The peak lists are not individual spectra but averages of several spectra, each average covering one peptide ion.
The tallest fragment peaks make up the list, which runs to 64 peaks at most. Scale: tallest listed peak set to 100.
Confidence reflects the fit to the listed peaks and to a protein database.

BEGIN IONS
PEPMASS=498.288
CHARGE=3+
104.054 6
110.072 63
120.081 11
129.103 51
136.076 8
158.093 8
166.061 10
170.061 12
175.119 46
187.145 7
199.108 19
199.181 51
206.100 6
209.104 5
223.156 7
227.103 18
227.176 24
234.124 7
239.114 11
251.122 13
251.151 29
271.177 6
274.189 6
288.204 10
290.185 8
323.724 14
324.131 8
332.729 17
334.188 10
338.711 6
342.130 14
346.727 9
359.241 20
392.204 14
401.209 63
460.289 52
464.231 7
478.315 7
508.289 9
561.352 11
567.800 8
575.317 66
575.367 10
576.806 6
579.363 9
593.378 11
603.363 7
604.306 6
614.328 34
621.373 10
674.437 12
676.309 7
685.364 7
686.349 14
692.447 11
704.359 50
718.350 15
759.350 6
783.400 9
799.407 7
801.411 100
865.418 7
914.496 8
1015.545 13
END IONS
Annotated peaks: {"y(7)": 801.41, "y(5)": 575.32, "Imm-H": 110.07, "y(7)++": 401.21, "y(4)": 460.29, "y(6)": 704.36, "y(1)": 175.12, "int IH": 251.15, "y(3)": 359.24, "int PE-CO": 199.11, "int PE": 227.10, "int PED": 342.13, "y(6)-H2O": 686.35, "y(7)-H2O++": 392.20, "y(9)": 1015.55, "b(6)-H2O": 674.44, "b(6)": 692.45, "int HT": 239.11, "b(5)-H2O": 561.35, "y(2)": 288.20, "b(5)": 579.36, "y(7)-H2O": 783.40, "b(6)++": 346.73, "y(8)": 914.50, "b(5)++": 290.19, "y(1)-NH3": 158.09, "b(4)": 478.32, "int IH-CO": 223.16, "y(2)-NH3": 271.18, "y(10)++": 576.81}
First choice: VKIHTLPEDTAIR
Match probability: 99%
PTMs: none; Elemental formula: C66H113N19O20; Stretches of unproven order: V1-I3

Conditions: organism=Escherichia coli. Precursor fragmentation: HCD.